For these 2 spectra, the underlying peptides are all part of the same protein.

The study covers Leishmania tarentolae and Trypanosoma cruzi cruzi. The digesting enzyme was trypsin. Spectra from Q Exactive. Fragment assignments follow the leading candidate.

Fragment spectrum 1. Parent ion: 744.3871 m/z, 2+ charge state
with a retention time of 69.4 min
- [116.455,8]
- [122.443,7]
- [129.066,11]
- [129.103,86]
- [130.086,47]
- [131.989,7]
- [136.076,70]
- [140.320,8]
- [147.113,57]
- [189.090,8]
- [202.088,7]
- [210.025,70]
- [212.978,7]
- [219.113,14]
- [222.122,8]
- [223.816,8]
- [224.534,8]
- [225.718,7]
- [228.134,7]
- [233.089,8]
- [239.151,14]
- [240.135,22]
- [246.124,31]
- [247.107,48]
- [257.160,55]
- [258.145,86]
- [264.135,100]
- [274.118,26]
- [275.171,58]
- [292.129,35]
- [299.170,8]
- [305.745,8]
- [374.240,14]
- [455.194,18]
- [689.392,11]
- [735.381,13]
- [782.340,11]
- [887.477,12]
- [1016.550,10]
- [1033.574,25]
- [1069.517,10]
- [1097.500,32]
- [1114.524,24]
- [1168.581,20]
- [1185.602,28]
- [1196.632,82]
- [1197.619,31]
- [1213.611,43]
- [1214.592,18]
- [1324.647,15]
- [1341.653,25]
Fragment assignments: 147.11 y1, 275.17 y2, 374.24 y3, 689.39 y6, 1033.57 y9, 1196.63 y10, 292.13 b2, 455.19 b3, 1114.52 b9, 1213.61 b10, 1341.65 b11, 129.10 y1-H2O, 130.09 y1-NH3, 257.16 y2-H2O, 258.15 y2-NH3, 1016.55 y9-NH3, 274.12 b2-H2O, 782.34 b6-NH3, 1097.50 b9-NH3, 1324.65 b11-NH3, 264.14 a2, 1185.60 a10, 735.38 precursor-H2O^2, 219.11 int. FA, 228.13 int. VQ, 299.17 int. AVQ, 136.08 Imm-Y
Possible sequences:
#1 QYYSTRPFAVQK (firm, 99%)

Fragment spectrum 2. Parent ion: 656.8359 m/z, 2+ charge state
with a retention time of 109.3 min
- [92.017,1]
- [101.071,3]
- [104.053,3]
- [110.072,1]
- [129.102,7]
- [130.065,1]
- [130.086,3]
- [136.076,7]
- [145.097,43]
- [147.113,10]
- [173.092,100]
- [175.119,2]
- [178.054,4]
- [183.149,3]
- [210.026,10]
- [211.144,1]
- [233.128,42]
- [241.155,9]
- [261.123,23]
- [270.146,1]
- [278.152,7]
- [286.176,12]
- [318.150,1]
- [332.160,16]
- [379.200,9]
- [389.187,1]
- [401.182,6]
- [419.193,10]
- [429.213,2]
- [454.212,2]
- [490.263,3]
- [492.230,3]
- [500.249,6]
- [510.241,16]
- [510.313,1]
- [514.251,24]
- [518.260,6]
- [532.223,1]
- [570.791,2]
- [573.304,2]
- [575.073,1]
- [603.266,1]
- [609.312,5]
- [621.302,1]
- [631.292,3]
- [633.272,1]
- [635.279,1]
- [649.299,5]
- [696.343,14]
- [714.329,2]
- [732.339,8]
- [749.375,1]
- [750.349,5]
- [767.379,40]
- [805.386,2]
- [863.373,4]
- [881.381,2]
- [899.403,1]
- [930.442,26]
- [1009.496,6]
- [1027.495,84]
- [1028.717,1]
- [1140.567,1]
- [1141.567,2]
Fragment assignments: 147.11 y1, 278.15 y2, 379.20 y3, 510.24 y4, 609.31 y5, 696.34 y6, 767.38 y7, 930.44 y8, 1027.50 y9, 514.25 y9^2, 570.79 y10^2, 173.09 b2, 286.18 b3, 129.10 y1-H2O, 130.09 y1-NH3, 261.12 y2-NH3, 492.23 y4-H2O, 749.38 y7-H2O, 750.35 y7-NH3, 145.10 a2, 183.15 int. IP-CO, 211.14 int. IP, 318.15 int. SVM, 332.16 int. PYA, 389.19 int. ASVM, 419.19 int. PYAS, 518.26 int. PYASV, 649.30 int. PYASVM, 104.05 Imm-M, 136.08 Imm-Y
Possible sequences:
#1 TAIPYASVMTMK (firm, 99%)

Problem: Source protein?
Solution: Ribosomal protein L22p/L17e (LtaPh_2208300, A0A640KFR6, Leishmania tarentolae).

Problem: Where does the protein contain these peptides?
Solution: QYYSTRPFAVQK (41-52), TAIPYASVMTMK (247-258).

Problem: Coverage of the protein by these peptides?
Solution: Covered residues: 24/279 (9%).